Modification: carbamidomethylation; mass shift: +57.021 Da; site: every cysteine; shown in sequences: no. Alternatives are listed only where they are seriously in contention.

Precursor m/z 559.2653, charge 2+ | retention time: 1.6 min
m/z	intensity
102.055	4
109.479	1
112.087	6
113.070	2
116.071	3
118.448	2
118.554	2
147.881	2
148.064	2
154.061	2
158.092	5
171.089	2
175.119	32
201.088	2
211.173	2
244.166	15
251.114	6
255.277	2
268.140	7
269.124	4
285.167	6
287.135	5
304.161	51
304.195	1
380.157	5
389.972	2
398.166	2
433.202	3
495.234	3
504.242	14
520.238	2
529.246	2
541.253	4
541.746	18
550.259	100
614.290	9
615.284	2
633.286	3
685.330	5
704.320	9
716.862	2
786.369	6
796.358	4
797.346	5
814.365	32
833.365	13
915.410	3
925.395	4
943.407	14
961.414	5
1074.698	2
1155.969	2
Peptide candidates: {"QREAEAEER": "99%"}
Mods: none | Calculated mass: 1116.5160 Da | Cleavages seen: 8 of 8 | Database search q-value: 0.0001 | Neutral mass: 1116.516 Da | Order not shown by the fragments: none
Peaks accounted for:
175.119: y1
304.161: y2
433.202: y3
504.242: y4
633.286: y5
704.320: y6
833.365: y7
495.234: y8++
285.167: b2
614.290: b5
685.330: b6
814.365: b7
943.407: b8
158.092: y1-NH3
287.135: y2-NH3
268.140: b2-NH3
796.358: b7-H2O
797.346: b7-NH3
925.395: b8-H2O
786.369: a7
915.410: a8
550.259: prec-H2O++
201.088: int(EA)
102.055: immonium E
112.087: immonium R-NH3

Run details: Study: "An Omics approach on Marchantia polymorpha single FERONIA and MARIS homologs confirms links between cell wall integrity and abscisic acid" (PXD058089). The sample originates from Marchantia polymorpha. Recorded for this sample: run type: fraction series; material: thallus with rhizoids; pooled conditions: Tak-1, Tak-2, Mpfer-1, Mpmri-1; extract: strong cation exchange fractionation; fraction: SCX fraction 7. Proteolytic enzyme: trypsin. Data were collected with HCD fragmentation on Q Exactive Plus.